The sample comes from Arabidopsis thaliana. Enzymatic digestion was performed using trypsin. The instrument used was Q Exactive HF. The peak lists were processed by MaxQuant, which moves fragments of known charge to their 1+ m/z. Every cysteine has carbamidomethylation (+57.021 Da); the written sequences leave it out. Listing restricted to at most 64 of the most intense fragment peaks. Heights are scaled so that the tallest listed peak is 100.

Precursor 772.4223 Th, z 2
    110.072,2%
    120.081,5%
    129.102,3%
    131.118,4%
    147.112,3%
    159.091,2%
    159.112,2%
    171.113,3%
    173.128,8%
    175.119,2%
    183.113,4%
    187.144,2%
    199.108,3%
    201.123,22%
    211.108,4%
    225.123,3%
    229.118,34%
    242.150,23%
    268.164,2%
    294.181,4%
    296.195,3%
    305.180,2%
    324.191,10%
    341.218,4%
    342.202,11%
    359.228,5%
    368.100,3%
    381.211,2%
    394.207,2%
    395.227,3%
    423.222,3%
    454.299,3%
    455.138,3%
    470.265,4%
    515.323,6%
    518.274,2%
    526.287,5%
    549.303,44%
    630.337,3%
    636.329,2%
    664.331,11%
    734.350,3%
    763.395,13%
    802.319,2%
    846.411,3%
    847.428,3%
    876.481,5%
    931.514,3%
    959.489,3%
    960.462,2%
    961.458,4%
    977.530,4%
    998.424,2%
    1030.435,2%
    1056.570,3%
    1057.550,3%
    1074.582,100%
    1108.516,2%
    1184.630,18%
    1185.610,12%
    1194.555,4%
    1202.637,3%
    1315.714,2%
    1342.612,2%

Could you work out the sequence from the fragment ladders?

Given a precursor m/z of 772.4223 and a charge of 2+, the neutral mass equals 1542.830 Da.

y series, reading in from the C-terminus, initial value water plus a proton (19.018):
y1 147.112: +128.094 = K
y2 294.181: +147.069 = F
y3 381.211: +87.030 = S
y5 549.303: +168.092 = a gap that could be A + P
y6 664.331: +115.028 = D
y7 763.395: +99.064 = V
y8 876.481: +113.086 = L/I
y9 977.530: +101.049 = T
y10 1074.582: +97.052 = P
y11 1202.637: +128.055 = Q
y12 1315.714: +113.077 = L/I
The last y ion falls 228.12 short of MH+, which corresponds to a gap that could be D + L/I, or E + V

b ladder as read from the N-terminus, with a proton (1.007) as the base:
b2 229.118: +228.111 = a gap that could be D + L/I, or E + V, or M + P
b3 342.202: +113.084 = L/I
b4 470.265: +128.063 = Q

Putting the steps together: <gap 228.111>LQPTLVD<gap 168.092>SFK. This is not a full sequence. L = Leu or Ile.

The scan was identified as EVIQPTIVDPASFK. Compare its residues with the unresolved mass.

EV accounts for the 228.111 gap (calc. 228.111).
PA accounts for the 168.092 gap (calc. 168.090).
Calculated mass 1542.829 Da; observed 1542.830 Da.

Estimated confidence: 0.99
Ion assignments:
- 120.081: imm. F
- 129.102: y1-H2O
- 147.112: y1
- 171.113: internal-PT-CO
- 199.108: internal-PT
- 201.123: a2
- 211.108: b2-H2O
- 229.118: b2
- 242.150: internal-IQ
- 294.181: y2
- 324.191: b3-H2O
- 341.218: internal-VIQ
- 342.202: b3
- 381.211: y3
- 470.265: b4
- 526.287: internal-PTIVD
- 549.303: y5
- 664.331: y6
- 763.395: y7
- 876.481: y8
- 977.530: y9
- 1056.570: y10-H2O
- 1057.550: y10-NH3
- 1074.582: y10
- 1184.630: y11-H2O
- 1185.610: y11-NH3
- 1202.637: y11
- 1315.714: y12